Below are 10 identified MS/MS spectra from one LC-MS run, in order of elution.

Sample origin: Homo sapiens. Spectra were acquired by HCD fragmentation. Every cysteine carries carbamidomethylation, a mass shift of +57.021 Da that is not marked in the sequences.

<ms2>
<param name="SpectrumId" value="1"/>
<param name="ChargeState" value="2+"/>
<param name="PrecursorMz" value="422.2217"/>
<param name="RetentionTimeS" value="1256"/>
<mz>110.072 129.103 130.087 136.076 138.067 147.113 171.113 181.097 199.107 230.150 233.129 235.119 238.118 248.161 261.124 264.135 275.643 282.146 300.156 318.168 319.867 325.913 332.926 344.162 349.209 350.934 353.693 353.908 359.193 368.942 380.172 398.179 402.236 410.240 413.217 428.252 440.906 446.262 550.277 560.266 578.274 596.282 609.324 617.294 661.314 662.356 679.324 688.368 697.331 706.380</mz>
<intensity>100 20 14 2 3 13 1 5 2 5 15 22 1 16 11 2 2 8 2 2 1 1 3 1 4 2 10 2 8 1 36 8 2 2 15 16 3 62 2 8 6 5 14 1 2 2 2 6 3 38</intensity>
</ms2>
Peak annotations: y1+ +K = 147.113, y2+ +T = 248.161, y3+ +T = 349.209, y4+ +P = 446.262, y5+ +Y = 609.324, y6+ +P = 706.380, y6++ = 353.693, b2+ +HP = 235.119, b3+ +Y = 398.179, b5+ +PT = 596.282, b6+ +T = 697.331, y1-H2O+ = 129.103, y1-NH3+ = 130.087, y2-H2O+ = 230.150, y4-H2O+ = 428.252, y6-H2O+ = 688.368, b3-H2O+ = 380.172, b5-H2O+ = 578.274, b6-H2O+ = 679.324, prec-H2O++ = 413.217, internal PT-CO = 171.113, internal PT-H2O = 181.097, internal PT = 199.107, internal PY-CO = 233.129, internal PY = 261.124, internal PTT-H2O = 282.146, internal PTT = 300.156, H immonium = 110.072, Y immonium = 136.076
Peptide call: HPYPTTK 99%
Modified residues: none
Backbone bonds with an ion: 6 of 6
Species: Homo sapiens
Order not shown by the fragments: none

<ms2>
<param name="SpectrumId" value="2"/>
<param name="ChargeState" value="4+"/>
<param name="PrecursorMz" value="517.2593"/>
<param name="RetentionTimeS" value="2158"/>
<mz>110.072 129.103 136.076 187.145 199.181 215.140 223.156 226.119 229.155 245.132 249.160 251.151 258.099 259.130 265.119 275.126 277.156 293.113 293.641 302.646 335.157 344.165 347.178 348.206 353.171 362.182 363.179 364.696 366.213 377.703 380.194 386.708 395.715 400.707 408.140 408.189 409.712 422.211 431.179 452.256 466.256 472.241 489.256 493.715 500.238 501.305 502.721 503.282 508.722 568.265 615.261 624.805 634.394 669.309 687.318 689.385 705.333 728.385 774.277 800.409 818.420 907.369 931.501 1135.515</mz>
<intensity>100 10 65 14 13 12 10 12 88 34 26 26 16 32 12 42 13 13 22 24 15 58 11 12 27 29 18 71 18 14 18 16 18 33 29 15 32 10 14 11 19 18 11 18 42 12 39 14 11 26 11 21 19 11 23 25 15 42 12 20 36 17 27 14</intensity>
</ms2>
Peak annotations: y2+ +PL = 229.155, y3+ +H = 366.213, y6+ +PQH = 728.385, y6++ = 364.696, y7++ +D = 422.211, y9+ +YE = 1135.515, y9++ = 568.265, y10++ +I = 624.805, b2+ +HL = 251.151, b3+ +E = 380.194, b4++ +H = 259.130, b5++ +S = 302.646, b6+ +T = 705.333, b6++ = 353.171, b7+ +I = 818.420, b7++ = 409.712, b8+ +I = 931.501, b8++ = 466.256, y3-H2O+ = 348.206, b3-H2O+ = 362.182, b5-H2O++ = 293.641, b6-H2O+ = 687.318, b6-H2O++ = 344.165, b7-H2O+ = 800.409, b7-H2O++ = 400.707, a2+ = 223.156, internal TI-CO = 187.145, internal TI = 215.140, internal PQ = 226.119, internal IY-CO = 249.160, internal YE-CO = 265.119, internal HH = 275.126, internal IY = 277.156, internal YE = 293.113, internal PQH = 363.179, internal YED = 408.140, internal PQHH = 500.238, H immonium = 110.072, Y immonium = 136.076
Peptide call: HLEHSTIIYEDPQHHPL 99%
Modified residues: none
Backbone bonds with an ion: 11 of 16
Species: Homo sapiens
Order not shown by the fragments: H1-L2, Y9-E10, P12-H14, P16-L17

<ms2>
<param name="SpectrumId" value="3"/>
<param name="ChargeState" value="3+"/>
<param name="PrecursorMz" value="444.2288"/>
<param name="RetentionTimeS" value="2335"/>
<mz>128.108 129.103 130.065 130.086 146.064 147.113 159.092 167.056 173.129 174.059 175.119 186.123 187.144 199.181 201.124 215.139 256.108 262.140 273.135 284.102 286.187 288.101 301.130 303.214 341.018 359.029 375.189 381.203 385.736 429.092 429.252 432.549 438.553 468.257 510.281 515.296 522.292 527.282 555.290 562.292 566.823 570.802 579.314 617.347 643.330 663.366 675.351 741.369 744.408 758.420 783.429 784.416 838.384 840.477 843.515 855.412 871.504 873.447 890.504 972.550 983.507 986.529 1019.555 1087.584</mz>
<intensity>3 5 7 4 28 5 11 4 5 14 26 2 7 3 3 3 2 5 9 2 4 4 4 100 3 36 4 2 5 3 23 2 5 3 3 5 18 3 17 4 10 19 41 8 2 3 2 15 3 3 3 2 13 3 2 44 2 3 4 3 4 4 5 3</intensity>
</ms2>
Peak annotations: y1+ +R = 175.119, y2+ +K = 303.214, y4+ +PD = 515.296, y6++ +VR = 385.736, y7++ +S = 429.252, y8++ +W = 522.292, y9++ +N = 579.314, b1+ +[+42.0106]-M = 174.059, b2+ +N = 288.101, y2-NH3+ = 286.187, y7-NH3+ = 840.477, y9-NH3++ = 570.802, a1+ = 146.064, prec-NH3+++ = 438.553, internal NW-CO = 273.135, internal NW = 301.130, internal VRPD = 468.257, W immonium = 159.092
Peptide call: [+42.0106]-MNWSVRPDKR 99%
Modified residues: acetylation on the N-terminus
Backbone bonds with an ion: 7 of 9
Species: Homo sapiens
Order not shown by the fragments: V5-R6, P7-D8

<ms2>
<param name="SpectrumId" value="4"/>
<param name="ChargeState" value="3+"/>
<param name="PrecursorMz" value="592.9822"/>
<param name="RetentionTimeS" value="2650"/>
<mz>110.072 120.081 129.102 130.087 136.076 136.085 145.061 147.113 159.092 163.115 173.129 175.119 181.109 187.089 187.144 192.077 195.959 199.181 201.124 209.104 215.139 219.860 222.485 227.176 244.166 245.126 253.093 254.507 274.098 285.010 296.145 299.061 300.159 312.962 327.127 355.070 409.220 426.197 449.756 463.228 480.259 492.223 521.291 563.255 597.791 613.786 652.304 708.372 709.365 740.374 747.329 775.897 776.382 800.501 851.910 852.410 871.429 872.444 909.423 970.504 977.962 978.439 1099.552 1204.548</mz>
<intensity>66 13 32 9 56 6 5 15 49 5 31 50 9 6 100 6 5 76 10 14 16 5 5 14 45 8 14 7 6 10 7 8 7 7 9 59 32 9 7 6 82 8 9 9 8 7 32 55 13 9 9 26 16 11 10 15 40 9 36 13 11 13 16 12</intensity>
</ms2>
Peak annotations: y1+ +R = 175.119, y3+ +FS = 409.220, y4+ +A = 480.259, y6+ +DI = 708.372, y7+ +Y = 871.429, y8+ +V = 970.504, y9+ +E = 1099.552, y12++ +HDK = 740.374, y13++ +A = 775.897, b2+ +LI = 227.176, y2-NH3+ = 245.126, y4-NH3+ = 463.228, a2+ = 199.181, internal AH-CO = 181.109, internal AH = 209.104, internal HD = 253.093, internal DIA = 300.159, H immonium = 110.072, F immonium = 120.081, Y immonium = 136.076
Peptide call: LIAHDKEVYDIAFSR 99%
Modified residues: none
Backbone bonds with an ion: 9 of 14
Species: Homo sapiens
Order not shown by the fragments: H4-K6, D10-I11, F13-S14

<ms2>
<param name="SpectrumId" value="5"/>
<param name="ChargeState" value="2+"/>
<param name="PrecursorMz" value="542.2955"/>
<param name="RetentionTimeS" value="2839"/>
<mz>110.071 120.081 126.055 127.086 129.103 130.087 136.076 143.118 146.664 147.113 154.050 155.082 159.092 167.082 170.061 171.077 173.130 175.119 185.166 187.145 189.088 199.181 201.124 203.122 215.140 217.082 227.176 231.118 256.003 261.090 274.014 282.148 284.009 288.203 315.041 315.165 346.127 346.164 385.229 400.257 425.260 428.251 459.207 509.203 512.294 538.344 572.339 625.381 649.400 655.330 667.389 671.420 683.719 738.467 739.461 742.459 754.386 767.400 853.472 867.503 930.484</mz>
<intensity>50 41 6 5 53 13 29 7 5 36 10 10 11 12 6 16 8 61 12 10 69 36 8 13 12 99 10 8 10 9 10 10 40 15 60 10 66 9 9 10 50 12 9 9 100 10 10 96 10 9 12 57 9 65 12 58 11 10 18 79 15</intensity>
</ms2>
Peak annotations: y1+ +R = 175.119, y2+ +L = 288.203, y3+ +H = 425.260, y4+ +S = 512.294, y5+ +L = 625.381, y6+ +L = 738.467, y7+ +E = 867.503, b2+ +SE = 217.082, b3+ +E = 346.127, b4+ +L = 459.207, a2+ = 189.088, internal LS-CO = 173.130, internal LL-CO = 199.181, internal LS = 201.124, internal LL = 227.176, H immonium = 110.071
Peptide call: SEELLSHLR 99%
Modified residues: none
Backbone bonds with an ion: 7 of 8
Order not shown by the fragments: S1-E2

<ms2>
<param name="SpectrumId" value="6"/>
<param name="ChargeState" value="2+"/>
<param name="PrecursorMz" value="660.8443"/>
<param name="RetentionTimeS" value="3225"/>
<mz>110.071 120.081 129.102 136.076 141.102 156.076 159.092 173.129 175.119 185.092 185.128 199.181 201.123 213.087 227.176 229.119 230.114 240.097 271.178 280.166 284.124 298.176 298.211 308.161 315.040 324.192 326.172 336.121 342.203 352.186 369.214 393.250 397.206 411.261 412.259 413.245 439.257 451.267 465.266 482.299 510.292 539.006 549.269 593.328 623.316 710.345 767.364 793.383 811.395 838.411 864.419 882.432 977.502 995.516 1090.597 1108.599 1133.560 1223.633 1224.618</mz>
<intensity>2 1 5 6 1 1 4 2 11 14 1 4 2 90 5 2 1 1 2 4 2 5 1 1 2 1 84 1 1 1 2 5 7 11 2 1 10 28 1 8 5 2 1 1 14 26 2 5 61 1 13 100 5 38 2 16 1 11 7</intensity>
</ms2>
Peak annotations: y1+ +R = 175.119, y3+ +YL = 451.267, y5+ +GD = 623.316, y6+ +S = 710.345, y7+ +T = 811.395, y8+ +A = 882.432, y9+ +L = 995.516, y10+ +L = 1108.599, y11+ +D = 1223.633, b2+ +PD = 213.087, b3+ +L = 326.172, b4+ +L = 439.257, b5+ +A = 510.292, y2-NH3+ = 271.178, y4-NH3+ = 549.269, y7-H2O+ = 793.383, y8-H2O+ = 864.419, y9-H2O+ = 977.502, y10-H2O+ = 1090.597, b3-H2O+ = 308.161, b6-H2O+ = 593.328, a2+ = 185.092, a3+ = 298.176, a4+ = 411.261, a5+ = 482.299, internal LA = 185.128, internal LL-CO = 199.181, internal DL-CO = 201.123, internal LL = 227.176, internal DL = 229.119, internal LLA = 298.211, internal GDY = 336.121, internal DLL = 342.203, Y immonium = 136.076
Peptide call: PDLLATSGDYLR 99%
Modified residues: none
Backbone bonds with an ion: 9 of 11
Species: Homo sapiens
Order not shown by the fragments: G8-D9, Y10-L11

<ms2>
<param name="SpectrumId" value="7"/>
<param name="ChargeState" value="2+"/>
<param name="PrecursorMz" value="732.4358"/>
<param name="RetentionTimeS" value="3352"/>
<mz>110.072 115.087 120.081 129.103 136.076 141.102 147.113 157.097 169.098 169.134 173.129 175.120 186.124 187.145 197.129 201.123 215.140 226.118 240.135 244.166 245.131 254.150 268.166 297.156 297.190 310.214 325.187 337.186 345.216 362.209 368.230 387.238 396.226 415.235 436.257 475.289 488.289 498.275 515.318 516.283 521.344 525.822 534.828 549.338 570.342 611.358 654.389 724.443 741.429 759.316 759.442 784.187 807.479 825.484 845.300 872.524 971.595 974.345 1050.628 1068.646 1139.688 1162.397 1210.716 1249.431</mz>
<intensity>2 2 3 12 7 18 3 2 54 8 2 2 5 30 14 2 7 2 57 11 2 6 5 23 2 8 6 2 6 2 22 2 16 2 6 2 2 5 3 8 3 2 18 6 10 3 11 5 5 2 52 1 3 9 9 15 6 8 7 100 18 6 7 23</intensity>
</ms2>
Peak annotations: y1+ +K = 147.113, y2+ +P = 244.166, y3+ +T = 345.216, y5+ +GL = 515.318, y7+ +PF = 759.442, y8+ +L = 872.524, y9+ +V = 971.595, y10+ +P = 1068.646, y10++ = 534.828, y11+ +A = 1139.688, y11++ = 570.342, y12+ +A = 1210.716, y13++ +P = 654.389, b2+ +GV = 157.097, b3+ +P = 254.150, b4+ +A = 325.187, b5+ +A = 396.226, y7-H2O+ = 741.429, y10-H2O+ = 1050.628, y10-H2O++ = 525.822, a2+ = 129.103, a4+ = 297.190, a5+ = 368.230, internal PA-CO = 141.102, internal PA = 169.098, internal VP-CO = 169.134, internal LT-CO = 187.145, internal VP = 197.129, internal LT = 215.140, internal PAA = 240.135, internal PF = 245.131, internal VPA = 268.166, internal PVL = 310.214, internal PAAP = 337.186, internal LPFG = 415.235, internal PAAPV = 436.257, internal PFGLT = 516.283, internal PAAPVL = 549.338, internal PVLPFG = 611.358, F immonium = 120.081
Peptide call: GVPAAPVLPFGLTPK 99%
Modified residues: none
Backbone bonds with an ion: 11 of 14
Species: Homo sapiens
Order not shown by the fragments: G1-V2, P9-F10, G11-L12

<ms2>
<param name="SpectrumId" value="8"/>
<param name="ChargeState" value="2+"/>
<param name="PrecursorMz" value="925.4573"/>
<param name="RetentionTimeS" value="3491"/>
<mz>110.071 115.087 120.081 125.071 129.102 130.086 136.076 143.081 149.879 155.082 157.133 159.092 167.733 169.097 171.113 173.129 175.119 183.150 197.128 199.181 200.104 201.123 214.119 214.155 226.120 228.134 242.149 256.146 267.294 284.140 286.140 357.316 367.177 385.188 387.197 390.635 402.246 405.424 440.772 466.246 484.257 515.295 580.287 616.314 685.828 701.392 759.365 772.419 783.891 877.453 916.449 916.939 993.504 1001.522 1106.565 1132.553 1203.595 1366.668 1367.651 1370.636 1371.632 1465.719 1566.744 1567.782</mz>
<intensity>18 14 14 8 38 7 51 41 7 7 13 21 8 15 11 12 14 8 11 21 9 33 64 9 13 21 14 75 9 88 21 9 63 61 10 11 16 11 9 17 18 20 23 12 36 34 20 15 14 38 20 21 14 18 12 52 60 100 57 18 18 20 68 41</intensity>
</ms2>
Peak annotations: y4+ = 515.295, y6+ +SV = 701.392, y8+ +NW = 1001.522, y9+ +M = 1132.553, y10+ +A = 1203.595, y11+ +Y = 1366.668, y12+ +V = 1465.719, y13++ +T = 783.891, b2+ +PW = 284.140, b3+ +T = 385.188, b4+ +V = 484.257, y1-H2O+ = 129.102, y1-NH3+ = 130.086, b3-H2O+ = 367.177, b4-H2O+ = 466.246, a2+ = 256.146, prec-H2O++ = 916.449, prec-NH3++ = 916.939, internal TV-CO = 173.129, internal TV = 201.123, Y immonium = 136.076, W immonium = 159.092
Peptide call: PWTVYAMNWSVRPDK 99%
Modified residues: none
Backbone bonds with an ion: 8 of 14
Species: Homo sapiens
Order not shown by the fragments: P1-W2, N8-W9, S10-V11, R12-K15

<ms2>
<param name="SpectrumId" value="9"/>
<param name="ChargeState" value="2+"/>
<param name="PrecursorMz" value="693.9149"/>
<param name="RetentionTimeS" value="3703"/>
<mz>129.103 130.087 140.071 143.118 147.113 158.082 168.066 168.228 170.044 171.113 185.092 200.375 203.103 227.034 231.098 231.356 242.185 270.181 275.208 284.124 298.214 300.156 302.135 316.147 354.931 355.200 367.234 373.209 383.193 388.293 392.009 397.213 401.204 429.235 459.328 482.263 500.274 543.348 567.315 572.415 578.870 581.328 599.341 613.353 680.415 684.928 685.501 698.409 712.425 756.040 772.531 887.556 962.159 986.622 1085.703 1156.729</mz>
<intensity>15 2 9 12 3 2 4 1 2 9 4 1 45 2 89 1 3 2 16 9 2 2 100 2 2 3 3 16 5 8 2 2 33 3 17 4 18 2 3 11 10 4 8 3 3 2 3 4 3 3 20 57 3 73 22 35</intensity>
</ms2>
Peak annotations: y1+ +K = 147.113, y2+ +K = 275.208, y3+ +I = 388.293, y4+ +A = 459.328, y5+ +L = 572.415, y6+ +I = 685.501, y7+ +S = 772.531, y8+ +D = 887.556, y9+ +V = 986.622, y10+ +V = 1085.703, y10++ = 543.348, y11+ +A = 1156.729, y11++ = 578.870, b2+ +TE = 231.098, b3+ +A = 302.135, b4+ +V = 401.204, b5+ +V = 500.274, y1-H2O+ = 129.103, y1-NH3+ = 130.087, b3-H2O+ = 284.124, b4-H2O+ = 383.193, b5-H2O+ = 482.263, a2+ = 203.103, a4+ = 373.209, internal AV-CO = 143.118, internal AV = 171.113, internal IK = 242.185, internal AVV = 270.181, internal ILA = 298.214, internal EAV = 300.156, internal DSIL = 429.235
Peptide call: TEAVVDSILAIKK 99%
Modified residues: none
Backbone bonds with an ion: 11 of 12
Species: Homo sapiens
Order not shown by the fragments: T1-E2

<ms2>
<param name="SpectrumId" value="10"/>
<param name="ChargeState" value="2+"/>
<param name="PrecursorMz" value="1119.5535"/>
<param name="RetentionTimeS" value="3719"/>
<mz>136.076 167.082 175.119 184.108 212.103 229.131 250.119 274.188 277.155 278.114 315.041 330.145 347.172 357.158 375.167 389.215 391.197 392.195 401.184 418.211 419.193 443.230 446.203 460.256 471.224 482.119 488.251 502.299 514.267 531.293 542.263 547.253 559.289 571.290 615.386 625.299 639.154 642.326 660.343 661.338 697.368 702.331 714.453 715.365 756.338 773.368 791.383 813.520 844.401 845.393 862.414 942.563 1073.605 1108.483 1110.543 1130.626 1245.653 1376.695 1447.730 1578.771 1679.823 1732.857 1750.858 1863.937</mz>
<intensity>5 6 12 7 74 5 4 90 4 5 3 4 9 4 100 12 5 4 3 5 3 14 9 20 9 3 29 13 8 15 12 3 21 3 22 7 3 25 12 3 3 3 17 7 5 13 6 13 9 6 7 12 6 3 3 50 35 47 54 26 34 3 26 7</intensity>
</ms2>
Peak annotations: y1+ +R = 175.119, y2+ +V = 274.188, y3+ +D = 389.215, y4+ +L = 502.299, y5+ +I = 615.386, y6+ +V = 714.453, y7+ +V = 813.520, y8+ +E = 942.563, y9+ +M = 1073.605, y10+ +G = 1130.626, y11+ +D = 1245.653, y12+ +M = 1376.695, y13+ +A = 1447.730, y14+ +M = 1578.771, y15+ +T = 1679.823, y16+ +A = 1750.858, y17+ +L = 1863.937, b2+ +PN = 212.103, b3+ +Y = 375.167, b4+ +L = 488.251, b5+ +A = 559.289, b7+ +TM = 791.383, b8+ +A = 862.414, b10+ +MD = 1108.483, y13-H2O++ = 715.365, y16-H2O+ = 1732.857, b3-H2O+ = 357.158, b4-NH3+ = 471.224, b5-NH3+ = 542.263, b6-H2O+ = 642.326, b7-H2O+ = 773.368, b8-H2O+ = 844.401, b8-NH3+ = 845.393, a2+ = 184.108, a3+ = 347.172, a4+ = 460.256, a5+ = 531.293, prec-H2O++ = 1110.543, internal NY-CO = 250.119, internal YL = 277.155, internal NY = 278.114, internal NYL = 391.197, Y immonium = 136.076
Peptide call: PNYLATMAMDGMEVVILDVR 99%
Modified residues: none
Backbone bonds with an ion: 18 of 19
Species: Homo sapiens
Order not shown by the fragments: P1-N2